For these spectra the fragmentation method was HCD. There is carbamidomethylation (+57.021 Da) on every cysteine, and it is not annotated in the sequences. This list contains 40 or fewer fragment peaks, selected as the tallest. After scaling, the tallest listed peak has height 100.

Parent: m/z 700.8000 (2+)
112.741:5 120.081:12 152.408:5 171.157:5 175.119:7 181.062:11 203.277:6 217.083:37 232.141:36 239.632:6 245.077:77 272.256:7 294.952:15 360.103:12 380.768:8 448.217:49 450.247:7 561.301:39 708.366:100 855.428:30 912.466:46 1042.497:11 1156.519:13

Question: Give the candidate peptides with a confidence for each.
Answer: DEDEGFFLSEGR
Confidence in the match: confident, 99%

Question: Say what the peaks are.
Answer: 708.366 y6, 245.077 b2, 448.217 y4, 912.466 y8, 561.301 y5, 217.083 a2, 232.141 y2, 855.428 y7, 1156.519 y10, 360.103 b3, 120.081 immonium F, 175.119 y1

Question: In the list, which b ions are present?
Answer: b2 and b3.

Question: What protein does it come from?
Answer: Lebercilin (LCA5, Q86VQ0), residues 652 to 663.

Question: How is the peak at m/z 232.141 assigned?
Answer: The signal at m/z 232.141 corresponds to y2, namely the last 2 residues (GR), charge 1+.